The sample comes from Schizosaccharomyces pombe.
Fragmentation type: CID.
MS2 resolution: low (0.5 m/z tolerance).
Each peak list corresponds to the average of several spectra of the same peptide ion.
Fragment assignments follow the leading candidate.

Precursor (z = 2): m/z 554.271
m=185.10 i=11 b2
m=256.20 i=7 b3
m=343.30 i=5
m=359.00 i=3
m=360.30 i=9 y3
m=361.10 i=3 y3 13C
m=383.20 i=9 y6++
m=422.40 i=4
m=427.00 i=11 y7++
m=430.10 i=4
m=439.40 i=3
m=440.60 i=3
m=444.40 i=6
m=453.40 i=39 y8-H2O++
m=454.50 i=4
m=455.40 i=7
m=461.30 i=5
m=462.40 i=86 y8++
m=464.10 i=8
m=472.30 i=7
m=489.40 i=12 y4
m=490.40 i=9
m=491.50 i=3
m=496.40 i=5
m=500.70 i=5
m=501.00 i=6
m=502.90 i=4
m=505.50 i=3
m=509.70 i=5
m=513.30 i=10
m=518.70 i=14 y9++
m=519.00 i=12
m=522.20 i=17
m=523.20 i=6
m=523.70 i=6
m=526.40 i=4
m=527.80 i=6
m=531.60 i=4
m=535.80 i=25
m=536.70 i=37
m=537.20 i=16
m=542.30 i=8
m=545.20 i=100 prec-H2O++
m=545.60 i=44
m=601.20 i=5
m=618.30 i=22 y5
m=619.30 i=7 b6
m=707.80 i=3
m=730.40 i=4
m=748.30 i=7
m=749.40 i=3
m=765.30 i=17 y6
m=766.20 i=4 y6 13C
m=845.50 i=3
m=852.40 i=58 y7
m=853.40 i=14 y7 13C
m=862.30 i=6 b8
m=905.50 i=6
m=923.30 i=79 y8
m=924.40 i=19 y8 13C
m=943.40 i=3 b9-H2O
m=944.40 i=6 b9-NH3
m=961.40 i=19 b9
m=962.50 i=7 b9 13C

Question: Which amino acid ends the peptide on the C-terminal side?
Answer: Lysine [K].

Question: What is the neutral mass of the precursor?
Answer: 1106.527 Da. Working: subtract the proton mass 1.00728 from the m/z, then multiply by 2.

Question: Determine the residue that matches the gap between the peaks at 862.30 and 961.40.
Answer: Measured gap 99.10 versus residue mass 99.07: a match to valine (V).

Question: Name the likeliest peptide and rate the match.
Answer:
  ALASM(ox)EENVK 99%

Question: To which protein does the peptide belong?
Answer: Intermembrane lipid transfer protein vps1302 (vps1302, O42926), residues 87 to 96.

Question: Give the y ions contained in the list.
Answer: y3, y4, y5, y6, y7, y8 and y9.

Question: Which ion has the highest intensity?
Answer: m/z 545.20 is prec-H2O++: the whole peptide after loss of water.

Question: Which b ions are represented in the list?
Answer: b2, b3, b6, b8 and b9.